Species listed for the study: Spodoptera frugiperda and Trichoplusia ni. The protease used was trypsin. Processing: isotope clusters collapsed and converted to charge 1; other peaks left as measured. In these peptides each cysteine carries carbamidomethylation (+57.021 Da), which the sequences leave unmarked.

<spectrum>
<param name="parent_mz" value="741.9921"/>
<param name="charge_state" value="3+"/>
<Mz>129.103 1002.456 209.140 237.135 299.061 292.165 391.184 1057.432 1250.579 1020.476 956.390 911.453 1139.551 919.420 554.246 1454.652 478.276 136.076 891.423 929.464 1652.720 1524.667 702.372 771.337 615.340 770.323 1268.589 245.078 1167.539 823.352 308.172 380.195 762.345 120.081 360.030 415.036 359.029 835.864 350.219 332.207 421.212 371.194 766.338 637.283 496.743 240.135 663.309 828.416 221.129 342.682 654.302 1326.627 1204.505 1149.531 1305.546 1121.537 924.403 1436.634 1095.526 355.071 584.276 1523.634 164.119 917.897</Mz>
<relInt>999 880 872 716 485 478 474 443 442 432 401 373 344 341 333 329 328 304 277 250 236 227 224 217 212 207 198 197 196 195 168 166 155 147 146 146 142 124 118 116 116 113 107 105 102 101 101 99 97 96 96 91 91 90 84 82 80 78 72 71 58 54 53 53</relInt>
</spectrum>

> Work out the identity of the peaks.
1002.46 b9-H2O
209.14 a2
237.14 b2
292.17 int(YK)
391.18 y3
1057.43 y9
1250.58 b11-H2O
1020.48 b9
956.39 y8
1139.55 a10
919.42 b8
554.25 y4
1454.65 b13
478.28 b4
136.08 imm. Y
891.42 a8
1652.72 b15-H2O
1524.67 b14-NH3
702.37 b6
771.34 b14 2+
615.34 b5
770.32 y6
1268.59 b11
245.08 y2-H2O
1167.54 b10
308.17 b5 2+
380.20 b7 2+
762.35 b14-H2O 2+
120.08 imm. F
835.86 b15 2+
350.22 b3
332.21 b3-H2O
421.21 int(EYK)
371.19 b7-H2O 2+
663.31 b12 2+
342.68 b6-H2O 2+
654.30 b12-H2O 2+
1204.51 y10
1149.53 b10-H2O
1305.55 y11
1436.63 b13-H2O
584.28 b10 2+

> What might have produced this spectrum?
HVIQHSGCTFTGESEYKED
Confidence in the match: 0.99

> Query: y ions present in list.
y3, y4, y6, y8, y9, y10 and y11.

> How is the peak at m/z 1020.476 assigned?
The peak at m/z 1020.476 is assigned to b9, which represents the first 9 residues (HVIQHSGCT), charge 1+.

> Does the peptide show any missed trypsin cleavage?
1 missed, following K17.

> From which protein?
Adenosine kinase (LOC113503681, A0A7E5WMF2, Trichoplusia ni), residues 355 to 373.